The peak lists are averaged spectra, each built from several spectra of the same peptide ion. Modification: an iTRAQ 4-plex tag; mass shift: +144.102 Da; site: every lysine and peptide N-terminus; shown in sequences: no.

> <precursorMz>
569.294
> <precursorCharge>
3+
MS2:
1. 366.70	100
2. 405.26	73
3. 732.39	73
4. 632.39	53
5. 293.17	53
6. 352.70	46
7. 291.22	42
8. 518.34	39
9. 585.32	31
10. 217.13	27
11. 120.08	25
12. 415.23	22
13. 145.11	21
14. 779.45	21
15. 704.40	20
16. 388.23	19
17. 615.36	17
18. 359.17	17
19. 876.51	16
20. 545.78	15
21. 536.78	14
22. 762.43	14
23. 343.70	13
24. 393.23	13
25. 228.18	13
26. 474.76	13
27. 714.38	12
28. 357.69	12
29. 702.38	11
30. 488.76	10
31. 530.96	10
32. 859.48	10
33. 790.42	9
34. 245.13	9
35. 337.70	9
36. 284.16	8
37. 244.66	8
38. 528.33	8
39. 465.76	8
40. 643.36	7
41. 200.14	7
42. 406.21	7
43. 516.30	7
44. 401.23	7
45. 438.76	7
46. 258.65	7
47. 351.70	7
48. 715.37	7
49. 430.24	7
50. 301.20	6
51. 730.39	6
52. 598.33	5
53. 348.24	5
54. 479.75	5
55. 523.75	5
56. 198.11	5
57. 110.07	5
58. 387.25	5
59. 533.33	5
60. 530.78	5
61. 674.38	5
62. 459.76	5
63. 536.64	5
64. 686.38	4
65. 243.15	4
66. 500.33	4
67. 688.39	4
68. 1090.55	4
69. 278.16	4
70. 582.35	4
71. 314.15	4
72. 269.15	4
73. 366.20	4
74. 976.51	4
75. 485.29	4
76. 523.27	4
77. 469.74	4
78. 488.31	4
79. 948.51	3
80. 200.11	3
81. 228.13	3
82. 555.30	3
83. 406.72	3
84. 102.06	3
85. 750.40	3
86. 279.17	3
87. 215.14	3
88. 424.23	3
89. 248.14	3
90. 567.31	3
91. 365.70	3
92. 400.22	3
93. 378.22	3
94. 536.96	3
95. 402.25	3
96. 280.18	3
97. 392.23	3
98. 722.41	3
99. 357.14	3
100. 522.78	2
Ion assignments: 120.08 (imm(F)) | 145.11 (whole tag) | 200.14 (internal NL-CO) | 215.14 (b2 2+) | 217.13 (internal FP-CO) | 228.13 (internal NL) | 245.13 (internal FP) | 258.65 (b3 2+) | 291.22 (y1) | 293.17 (b4-H3PO4 2+) | 359.17 (internal PFN) | 366.70 (b5-H3PO4 2+) | 387.25 (y2-H2O) | 388.23 (y2-NH3) | 405.26 (y2) | 415.23 (b6-H3PO4 2+) | 430.24 (y6-NH3 2+) | 438.76 (y6 2+) | 488.31 (a3) | 488.76 (b7-H3PO4 2+) | 500.33 (y3-H2O) | 518.34 (y3) | 536.64 (parent-H3PO4 3+) | 536.96 (parent-H3PO4 3+ M+1) | 545.78 (b8-H3PO4 2+) | 585.32 (b4-H3PO4) | 615.36 (y4-NH3) | 632.39 (y4) | 732.39 (b5-H3PO4) | 762.43 (y5-NH3) | 779.45 (y5) | 859.48 (y6-NH3) | 876.51 (y6) | 976.51 (b7-H3PO4) | 1090.55 (b8-H3PO4)
Candidate sequences:
  RQSS[+79.9663]FPFNLNK (very high, 98%)
PTMs: phosphorylation on S4
Backbone bonds with an ion: 8 of 10
Order not fixed by the main ion series: R1-Q2, S4-F5

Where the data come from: This one is from Mus musculus. Fragmented using HCD.